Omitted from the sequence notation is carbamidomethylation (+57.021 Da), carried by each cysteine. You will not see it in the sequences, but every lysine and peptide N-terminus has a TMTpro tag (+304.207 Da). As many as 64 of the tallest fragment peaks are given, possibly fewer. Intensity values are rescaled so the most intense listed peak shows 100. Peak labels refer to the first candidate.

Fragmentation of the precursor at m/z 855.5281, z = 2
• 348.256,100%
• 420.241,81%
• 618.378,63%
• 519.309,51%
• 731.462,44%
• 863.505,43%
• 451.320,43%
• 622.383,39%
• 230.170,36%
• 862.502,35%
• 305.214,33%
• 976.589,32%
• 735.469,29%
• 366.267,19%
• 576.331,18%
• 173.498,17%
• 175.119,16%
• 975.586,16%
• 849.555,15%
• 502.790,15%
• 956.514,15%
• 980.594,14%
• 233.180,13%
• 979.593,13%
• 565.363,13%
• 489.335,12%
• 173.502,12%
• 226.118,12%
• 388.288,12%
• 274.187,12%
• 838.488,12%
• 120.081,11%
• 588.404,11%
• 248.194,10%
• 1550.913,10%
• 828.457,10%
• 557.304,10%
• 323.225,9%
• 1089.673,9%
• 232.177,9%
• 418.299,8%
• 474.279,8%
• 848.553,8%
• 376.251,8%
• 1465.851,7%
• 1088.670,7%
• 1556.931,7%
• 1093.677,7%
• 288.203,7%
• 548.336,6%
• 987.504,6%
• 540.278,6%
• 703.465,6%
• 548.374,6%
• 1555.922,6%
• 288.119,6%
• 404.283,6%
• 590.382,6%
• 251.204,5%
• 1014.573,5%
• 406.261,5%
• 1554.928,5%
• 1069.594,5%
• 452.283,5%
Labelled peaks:
451.320 → y1+
565.363 → y2+
622.383 → y3+
735.469 → y4+
848.553 → y5+
979.593 → y6+
420.241 → b1+
519.309 → b2+
618.378 → b3+
731.462 → b4+
862.502 → b5+
975.586 → b6+
1088.670 → b7+
548.336 → y2-NH3+
590.382 → a3+
703.465 → a4+
305.214 → cleaved tag
980.594 → y6+ M+1
1089.673 → b7+ M+1
Best candidate: DVVIMLLGNK (tentative, 50%) / DVVLMLLGNK (tentative, 50%)
Measured neutral mass: 1709.042 Da

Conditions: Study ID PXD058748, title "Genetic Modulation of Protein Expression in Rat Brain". The sample material stems from Rattus norvegicus. Conditions of this sample: material: whole brain. Proteins were proteolysed with trypsin. Fragmentation: HCD; instrument: Orbitrap Fusion.